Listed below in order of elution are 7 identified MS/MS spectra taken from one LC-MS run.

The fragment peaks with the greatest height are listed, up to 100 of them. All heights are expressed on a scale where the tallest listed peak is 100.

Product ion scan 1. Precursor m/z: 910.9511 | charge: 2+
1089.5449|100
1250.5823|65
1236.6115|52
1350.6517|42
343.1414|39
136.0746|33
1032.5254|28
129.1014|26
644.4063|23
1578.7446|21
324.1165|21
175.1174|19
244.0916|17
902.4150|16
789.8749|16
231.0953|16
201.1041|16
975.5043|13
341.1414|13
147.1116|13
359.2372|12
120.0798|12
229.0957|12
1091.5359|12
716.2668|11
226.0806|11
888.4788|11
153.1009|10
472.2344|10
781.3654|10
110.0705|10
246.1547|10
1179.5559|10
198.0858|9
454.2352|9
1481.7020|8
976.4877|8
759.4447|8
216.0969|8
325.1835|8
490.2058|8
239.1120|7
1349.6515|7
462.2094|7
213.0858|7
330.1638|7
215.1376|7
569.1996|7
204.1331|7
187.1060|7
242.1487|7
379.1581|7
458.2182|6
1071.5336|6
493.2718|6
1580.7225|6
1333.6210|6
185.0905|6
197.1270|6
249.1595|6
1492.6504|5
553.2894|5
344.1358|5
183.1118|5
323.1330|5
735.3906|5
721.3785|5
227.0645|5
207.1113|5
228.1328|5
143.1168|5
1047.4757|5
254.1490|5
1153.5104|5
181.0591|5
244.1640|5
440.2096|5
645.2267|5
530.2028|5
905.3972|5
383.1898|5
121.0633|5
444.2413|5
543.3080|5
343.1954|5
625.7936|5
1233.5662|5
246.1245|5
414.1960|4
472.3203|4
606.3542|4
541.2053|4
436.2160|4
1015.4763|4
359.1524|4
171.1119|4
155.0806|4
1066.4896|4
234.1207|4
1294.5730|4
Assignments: [(120.0798, "F immonium"), (129.1014, "y1-H2O"), (147.1116, "y1"), (187.1060, "y2-NH3"), (204.1331, "y2"), (242.1487, "b3"), (325.1835, "b4-H2O"), (343.1954, "b4"), (444.2413, "a5"), (472.2344, "b5"), (493.2718, "y5"), (553.2894, "b6-H2O"), (606.3542, "y6"), (625.7936, "y12^2"), (721.3785, "y7"), (781.3654, "y15-H2O^2"), (902.4150, "prec-NH3^2"), (1066.4896, "y10"), (1153.5104, "y11"), (1233.5662, "y12-NH3"), (1250.5823, "y12"), (1349.6515, "y13")]
Interpretation: AGITEVPSTEDDLFAAGK
Conf.: 99%

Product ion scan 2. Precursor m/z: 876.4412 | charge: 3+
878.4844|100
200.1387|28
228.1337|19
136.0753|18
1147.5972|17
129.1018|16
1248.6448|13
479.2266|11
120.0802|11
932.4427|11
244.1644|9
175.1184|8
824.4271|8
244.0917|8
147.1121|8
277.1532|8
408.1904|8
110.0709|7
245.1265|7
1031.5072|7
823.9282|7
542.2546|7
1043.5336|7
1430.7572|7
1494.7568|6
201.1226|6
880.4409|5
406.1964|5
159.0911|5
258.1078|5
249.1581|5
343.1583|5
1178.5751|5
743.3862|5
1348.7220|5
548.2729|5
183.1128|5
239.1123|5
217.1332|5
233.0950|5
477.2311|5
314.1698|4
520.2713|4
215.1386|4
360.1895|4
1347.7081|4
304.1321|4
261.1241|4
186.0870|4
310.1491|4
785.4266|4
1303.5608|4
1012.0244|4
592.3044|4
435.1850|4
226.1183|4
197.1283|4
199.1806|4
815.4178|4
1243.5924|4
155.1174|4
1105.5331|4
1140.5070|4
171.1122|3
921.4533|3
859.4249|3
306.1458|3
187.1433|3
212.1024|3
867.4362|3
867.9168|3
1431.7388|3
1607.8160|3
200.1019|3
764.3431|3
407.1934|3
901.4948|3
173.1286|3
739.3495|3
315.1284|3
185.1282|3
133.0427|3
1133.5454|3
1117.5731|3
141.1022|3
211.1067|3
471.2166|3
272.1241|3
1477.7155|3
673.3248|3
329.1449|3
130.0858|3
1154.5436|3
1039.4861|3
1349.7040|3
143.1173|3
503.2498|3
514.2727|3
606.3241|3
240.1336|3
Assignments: [(110.0709, "H immonium"), (120.0802, "F immonium"), (129.1018, "y1-H2O"), (130.0858, "y1-NH3"), (136.0753, "Y immonium"), (147.1121, "y1"), (200.1387, "a2"), (211.1067, "b2-NH3"), (228.1337, "b2"), (315.1284, "internal-DQA"), (343.1583, "b3"), (408.1904, "internal-PFY"), (471.2166, "b4"), (479.2266, "internal-APFY"), (542.2546, "b5"), (606.3241, "y6"), (739.3495, "internal-PFYAIM[Oxidation]"), (743.3862, "y7"), (880.4409, "y8"), (921.4533, "y17^2"), (1043.5336, "y19^2"), (1133.5454, "b10"), (1147.5972, "y11"), (1248.6448, "y12"), (1347.7081, "y13"), (1348.7220, "y13 M+1"), (1430.7572, "y14-CH4SO"), (1477.7155, "y14-NH3"), (1494.7568, "y14"), (1607.8160, "y15")]
Interpretation: NLDQAPFYAIM[Oxidation]VTPAVHHTMGGIK
Conf.: 99%

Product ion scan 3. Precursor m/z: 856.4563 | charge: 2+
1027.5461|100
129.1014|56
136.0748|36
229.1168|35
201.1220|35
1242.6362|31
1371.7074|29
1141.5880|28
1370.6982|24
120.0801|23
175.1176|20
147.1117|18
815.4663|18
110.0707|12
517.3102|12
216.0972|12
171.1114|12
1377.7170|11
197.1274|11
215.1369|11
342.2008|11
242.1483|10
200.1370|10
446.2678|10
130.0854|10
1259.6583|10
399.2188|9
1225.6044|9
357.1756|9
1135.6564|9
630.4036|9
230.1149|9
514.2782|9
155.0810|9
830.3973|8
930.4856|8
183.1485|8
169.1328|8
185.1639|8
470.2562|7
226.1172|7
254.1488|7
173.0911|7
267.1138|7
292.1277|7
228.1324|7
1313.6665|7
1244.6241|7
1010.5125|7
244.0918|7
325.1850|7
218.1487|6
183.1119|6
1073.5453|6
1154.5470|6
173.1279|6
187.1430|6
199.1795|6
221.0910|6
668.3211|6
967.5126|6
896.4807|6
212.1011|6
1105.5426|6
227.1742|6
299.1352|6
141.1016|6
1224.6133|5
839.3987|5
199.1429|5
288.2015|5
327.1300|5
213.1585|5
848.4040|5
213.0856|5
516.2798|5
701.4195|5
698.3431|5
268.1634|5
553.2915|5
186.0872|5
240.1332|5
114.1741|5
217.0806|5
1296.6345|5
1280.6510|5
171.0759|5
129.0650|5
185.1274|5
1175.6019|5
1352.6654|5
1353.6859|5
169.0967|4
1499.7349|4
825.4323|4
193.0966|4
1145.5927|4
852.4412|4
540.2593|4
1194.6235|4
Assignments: [(129.0650, "internal-GA"), (155.0810, "internal-AT-H2O"), (171.1114, "internal-LG"), (173.0911, "internal-AT"), (175.1176, "y1"), (185.1274, "internal-AL"), (186.0872, "internal-NA"), (187.1430, "internal-TL-CO"), (197.1274, "internal-TL-H2O"), (199.1795, "internal-LL-CO"), (201.1220, "a2"), (212.1011, "internal-NP"), (213.0856, "internal-PD"), (215.1369, "internal-TL"), (216.0972, "internal-TN"), (227.1742, "internal-LL"), (229.1168, "b2"), (242.1483, "internal-LGA"), (288.2015, "y2"), (327.1300, "internal-NPD"), (342.2008, "b3"), (399.2188, "b4"), (446.2678, "y4"), (470.2562, "b5"), (514.2782, "y10^2"), (517.3102, "y5"), (553.2915, "b6-H2O"), (668.3211, "b7-NH3"), (701.4195, "y7"), (815.4663, "y8"), (930.4856, "y9"), (1010.5125, "y10-NH3"), (1027.5461, "y10"), (1141.5880, "y11"), (1224.6133, "y12-H2O"), (1225.6044, "y12-NH3"), (1242.6362, "y12"), (1296.6345, "y13-NH3"), (1313.6665, "y13"), (1352.6654, "y14-H2O"), (1353.6859, "y14-NH3"), (1370.6982, "y14"), (1371.7074, "y14 M+1")]
Interpretation: DLLGATNPDNALAGTLR
Conf.: 99%

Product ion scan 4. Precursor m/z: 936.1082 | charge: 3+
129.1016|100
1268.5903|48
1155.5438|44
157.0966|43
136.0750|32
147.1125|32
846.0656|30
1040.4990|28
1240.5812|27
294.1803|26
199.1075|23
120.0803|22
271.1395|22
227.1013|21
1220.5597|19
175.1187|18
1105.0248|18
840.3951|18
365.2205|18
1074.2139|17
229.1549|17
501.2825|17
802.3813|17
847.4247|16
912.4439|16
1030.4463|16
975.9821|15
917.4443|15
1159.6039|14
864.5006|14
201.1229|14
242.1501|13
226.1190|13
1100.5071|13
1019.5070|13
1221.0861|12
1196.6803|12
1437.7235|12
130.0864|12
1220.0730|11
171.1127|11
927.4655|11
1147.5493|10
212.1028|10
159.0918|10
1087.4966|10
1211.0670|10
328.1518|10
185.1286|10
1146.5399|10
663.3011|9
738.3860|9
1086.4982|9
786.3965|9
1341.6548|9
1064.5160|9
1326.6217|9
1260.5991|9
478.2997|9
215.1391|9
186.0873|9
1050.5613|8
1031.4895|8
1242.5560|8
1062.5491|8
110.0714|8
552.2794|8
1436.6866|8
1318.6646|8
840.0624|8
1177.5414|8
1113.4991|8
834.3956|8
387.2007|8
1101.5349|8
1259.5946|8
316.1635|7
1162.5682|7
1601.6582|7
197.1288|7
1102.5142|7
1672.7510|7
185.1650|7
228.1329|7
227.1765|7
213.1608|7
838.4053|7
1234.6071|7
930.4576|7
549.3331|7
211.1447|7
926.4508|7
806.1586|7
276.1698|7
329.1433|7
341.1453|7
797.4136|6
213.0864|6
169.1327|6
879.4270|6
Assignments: [(120.0803, "F immonium"), (129.1016, "a2"), (130.0864, "y1-NH3"), (147.1125, "y1"), (157.0966, "b2"), (271.1395, "b3"), (276.1698, "y2-H2O"), (294.1803, "y2"), (316.1635, "internal-APF"), (328.1518, "internal-PET"), (341.1453, "internal-NPE"), (365.2205, "y3"), (387.2007, "internal-ETR"), (478.2997, "y4"), (549.3331, "y5"), (846.0656, "y23^3"), (847.4247, "y16^2"), (864.5006, "y8"), (975.9821, "y18^2"), (1031.4895, "y19-H2O^2"), (1040.4990, "y19^2"), (1050.5613, "y10"), (1105.0248, "y20^2"), (1146.5399, "y21-H2O^2"), (1155.5438, "y21^2"), (1211.0670, "y22-H2O^2"), (1220.0730, "y22^2"), (1234.6071, "y12-H2O"), (1259.5946, "y23-H2O^2"), (1268.5903, "y23^2"), (1436.6866, "y14")]
Interpretation: GVNPETEEQETRPSSDDAPFAALAFK
Conf.: 99%

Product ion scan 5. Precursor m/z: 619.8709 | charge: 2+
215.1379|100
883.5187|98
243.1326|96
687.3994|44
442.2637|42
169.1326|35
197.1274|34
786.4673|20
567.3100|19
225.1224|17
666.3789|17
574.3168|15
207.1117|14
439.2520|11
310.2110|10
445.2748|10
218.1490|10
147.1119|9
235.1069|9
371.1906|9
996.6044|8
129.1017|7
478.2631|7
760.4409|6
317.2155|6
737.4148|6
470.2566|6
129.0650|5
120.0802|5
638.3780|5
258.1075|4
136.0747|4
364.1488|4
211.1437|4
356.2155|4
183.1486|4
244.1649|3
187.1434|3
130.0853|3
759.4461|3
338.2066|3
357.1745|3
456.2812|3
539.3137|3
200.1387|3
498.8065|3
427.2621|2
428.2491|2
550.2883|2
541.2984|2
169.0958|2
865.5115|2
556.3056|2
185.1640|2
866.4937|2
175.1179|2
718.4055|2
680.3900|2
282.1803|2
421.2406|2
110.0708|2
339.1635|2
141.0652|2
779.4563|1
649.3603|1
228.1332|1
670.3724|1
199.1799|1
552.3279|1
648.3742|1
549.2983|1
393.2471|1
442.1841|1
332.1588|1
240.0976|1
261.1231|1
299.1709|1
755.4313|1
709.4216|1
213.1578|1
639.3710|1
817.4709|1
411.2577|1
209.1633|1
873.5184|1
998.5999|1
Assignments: [(129.1017, "y1-H2O"), (130.0853, "y1-NH3"), (147.1119, "y1"), (169.1326, "internal-PV-CO"), (183.1486, "internal-LP-CO"), (185.1640, "internal-VL-CO"), (197.1274, "internal-PV"), (200.1387, "y2-H2O"), (211.1437, "internal-LP"), (213.1578, "internal-VL"), (215.1379, "a2"), (218.1490, "y2"), (225.1224, "b2-H2O"), (228.1332, "internal-QV"), (240.0976, "internal-EQ-H2O"), (243.1326, "b2"), (258.1075, "internal-EQ"), (299.1709, "internal-QVA"), (310.2110, "internal-LPV"), (317.2155, "y3"), (338.2066, "b3-H2O"), (339.1635, "internal-EQV-H2O"), (356.2155, "b3"), (357.1745, "internal-EQV"), (371.1906, "internal-LEQ"), (427.2621, "y4-H2O"), (428.2491, "y4-NH3"), (439.2520, "internal-PVLE"), (442.2637, "y8^2"), (445.2748, "y4"), (470.2566, "internal-VLEQ"), (498.8065, "y9^2"), (556.3056, "y5-H2O"), (567.3100, "internal-PVLEQ"), (574.3168, "y5"), (666.3789, "internal-PVLEQV"), (670.3724, "y6-NH3"), (687.3994, "y6"), (786.4673, "y7"), (865.5115, "y8-H2O"), (866.4937, "y8-NH3"), (883.5187, "y8"), (996.6044, "y9")]
Interpretation: ELLPVLEQVAK
Conf.: 99%

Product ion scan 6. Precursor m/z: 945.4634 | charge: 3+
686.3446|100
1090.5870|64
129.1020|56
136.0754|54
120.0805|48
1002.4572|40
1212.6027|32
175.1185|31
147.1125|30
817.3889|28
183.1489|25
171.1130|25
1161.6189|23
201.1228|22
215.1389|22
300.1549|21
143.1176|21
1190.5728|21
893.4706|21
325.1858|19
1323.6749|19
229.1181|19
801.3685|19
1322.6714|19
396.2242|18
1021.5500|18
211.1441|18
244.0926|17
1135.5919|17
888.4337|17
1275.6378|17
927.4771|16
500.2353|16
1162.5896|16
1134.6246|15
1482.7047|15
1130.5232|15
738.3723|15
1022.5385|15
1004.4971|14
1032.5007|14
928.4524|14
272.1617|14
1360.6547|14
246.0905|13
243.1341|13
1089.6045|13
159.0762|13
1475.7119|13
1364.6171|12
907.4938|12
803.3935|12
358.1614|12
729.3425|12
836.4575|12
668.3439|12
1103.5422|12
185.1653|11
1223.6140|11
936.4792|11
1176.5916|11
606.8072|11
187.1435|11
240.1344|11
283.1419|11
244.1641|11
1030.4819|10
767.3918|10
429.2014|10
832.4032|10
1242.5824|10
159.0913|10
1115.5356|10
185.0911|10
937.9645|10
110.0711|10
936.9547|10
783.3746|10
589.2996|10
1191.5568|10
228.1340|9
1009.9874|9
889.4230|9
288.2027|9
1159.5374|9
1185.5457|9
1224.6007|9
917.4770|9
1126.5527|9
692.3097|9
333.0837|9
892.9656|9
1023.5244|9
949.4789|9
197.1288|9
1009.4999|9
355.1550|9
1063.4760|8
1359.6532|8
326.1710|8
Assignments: [(120.0805, "F immonium"), (129.1020, "y1-H2O"), (147.1125, "y1"), (159.0762, "b2"), (244.1641, "a3"), (272.1617, "b3"), (283.1419, "internal-PGQ"), (300.1549, "internal-EIG"), (325.1858, "internal-PIN"), (396.2242, "internal-PINA"), (589.2996, "y5"), (606.8072, "y11^2"), (668.3439, "y6-H2O"), (686.3446, "y6"), (729.3425, "b14-H2O^2"), (817.3889, "y7"), (888.4337, "y8"), (1002.4572, "y9"), (1009.4999, "b19^2"), (1115.5356, "y10"), (1190.5728, "b11"), (1212.6027, "y11"), (1359.6532, "y12"), (1360.6547, "b13"), (1475.7119, "b14")]
Interpretation: TGLTADC[Carbamidomethyl]TKLEIGDFPINAMPGQEQK
Conf.: 99%

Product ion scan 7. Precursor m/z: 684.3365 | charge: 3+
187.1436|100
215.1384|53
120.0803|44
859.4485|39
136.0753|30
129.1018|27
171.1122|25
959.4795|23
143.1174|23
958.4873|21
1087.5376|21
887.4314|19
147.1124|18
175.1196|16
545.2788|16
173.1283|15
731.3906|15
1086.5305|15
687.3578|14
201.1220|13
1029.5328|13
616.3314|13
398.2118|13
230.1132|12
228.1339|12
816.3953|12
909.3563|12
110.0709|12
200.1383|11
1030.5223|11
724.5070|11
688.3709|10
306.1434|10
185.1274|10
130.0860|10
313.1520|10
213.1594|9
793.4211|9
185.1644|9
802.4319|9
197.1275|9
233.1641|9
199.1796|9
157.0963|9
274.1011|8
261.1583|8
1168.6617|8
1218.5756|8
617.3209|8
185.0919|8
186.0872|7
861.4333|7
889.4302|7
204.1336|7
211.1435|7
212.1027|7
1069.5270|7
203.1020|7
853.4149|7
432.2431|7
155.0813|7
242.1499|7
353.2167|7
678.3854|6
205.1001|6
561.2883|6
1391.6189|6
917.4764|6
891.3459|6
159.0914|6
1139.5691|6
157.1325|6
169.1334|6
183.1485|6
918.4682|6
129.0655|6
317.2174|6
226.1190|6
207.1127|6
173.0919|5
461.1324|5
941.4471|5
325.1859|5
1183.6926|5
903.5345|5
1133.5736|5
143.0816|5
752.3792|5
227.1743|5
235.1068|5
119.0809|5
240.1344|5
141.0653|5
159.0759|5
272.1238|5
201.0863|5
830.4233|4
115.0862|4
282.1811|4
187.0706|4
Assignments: [(120.0803, "F immonium"), (129.1018, "y1-H2O"), (130.0860, "y1-NH3"), (147.1124, "y1"), (204.1336, "y2"), (212.1027, "b2-H2O"), (230.1132, "b2"), (317.2174, "y3"), (432.2431, "y4"), (561.2883, "y5"), (731.3906, "y7"), (802.4319, "y8"), (859.4485, "y9"), (891.3459, "b9-H2O"), (909.3563, "b9")]
Interpretation: TQSAFSDDGLAVGAGLEDLGK
Conf.: 99%
Probable co-eluting peptide: TLLGATTGDMGAAAEAAFGGHK (3+, m/z 683.00): b2 215.1384, y4 398.2118, y5 545.2788, y7 687.3578, y8 816.3953, b9 830.4233, y9 887.4314, y12 1086.5305

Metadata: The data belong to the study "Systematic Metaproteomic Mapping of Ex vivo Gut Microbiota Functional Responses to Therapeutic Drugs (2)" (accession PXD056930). Ex vivo fecal microbiota cultured with drugs; proteins trypsin-digested; label-free nanoLC-MS/MS on C18 tip column, 1 h gradient, Orbitrap Exploris 480, DDA top-15 HCD. Experimental condition: organism: human gut metagenome; material: feces (ex vivo cultured gut microbiota). Digested with trypsin. Spectra from Orbitrap Exploris 480, fragmentation method HCD.